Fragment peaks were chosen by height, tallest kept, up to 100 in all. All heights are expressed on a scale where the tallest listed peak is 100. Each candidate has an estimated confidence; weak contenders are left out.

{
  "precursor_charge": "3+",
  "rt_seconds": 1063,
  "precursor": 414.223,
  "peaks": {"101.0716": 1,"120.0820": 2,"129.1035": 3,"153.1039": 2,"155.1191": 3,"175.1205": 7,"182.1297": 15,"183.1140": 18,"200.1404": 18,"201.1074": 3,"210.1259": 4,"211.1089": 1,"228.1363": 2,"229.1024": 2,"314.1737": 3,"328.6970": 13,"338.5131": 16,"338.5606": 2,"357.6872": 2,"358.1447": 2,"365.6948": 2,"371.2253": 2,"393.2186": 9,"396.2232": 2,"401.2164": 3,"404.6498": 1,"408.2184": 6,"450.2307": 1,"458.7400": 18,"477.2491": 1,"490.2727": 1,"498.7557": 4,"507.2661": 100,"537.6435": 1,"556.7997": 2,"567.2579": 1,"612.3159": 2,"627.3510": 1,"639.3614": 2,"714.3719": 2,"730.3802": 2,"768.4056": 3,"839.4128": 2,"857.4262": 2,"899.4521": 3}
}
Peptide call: QVPMEVRPER
Reliability: 99%
Other possibilities: none
Mods: none; Chemical formula: C52H89N17O16S; Explained intensity: 76%; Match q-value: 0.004; Source protein: Small ribosomal subunit protein uS7 (rpsG, A0A4P6HMJ3); Protein positions: 86-95; Precursor neutral mass: 1239.647 Da; Stretches of unproven order: V6-R7, P8-E9
Peak assignments: y8^2 (507.2661); y7^2 (458.7400); a2 (200.1404); y8^3 (338.5131); y5^2 (328.6970); y6^2 (393.2186); y1 (175.1205); p-18^3 (408.2184); b2-18 (210.1259); y8-17^2 (498.7557); y6-17 (768.4056); y3 (401.2164); y7-17 (899.4521); internal PM-28 (201.1074); internal PME (358.1447); b2 (228.1363); y5-17 (639.3614); y9^2 (556.7997); internal PM (229.1024); y7-17^2 (450.2307); b5-18 (567.2579); a1 (101.0716); b2-17 (211.1089)

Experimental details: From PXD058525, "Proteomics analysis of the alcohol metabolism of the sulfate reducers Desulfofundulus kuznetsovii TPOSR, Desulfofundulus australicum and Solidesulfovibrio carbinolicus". Experimental condition: material: cells; genotype: wild type; treatment: electron donor: ethanol; dose: 20 mM; medium: sulfate basal medium with cobalt and vitamin B12; time: mid-exponential phase. Digest: trypsin. Measured on Orbitrap Exploris 480 (HCD).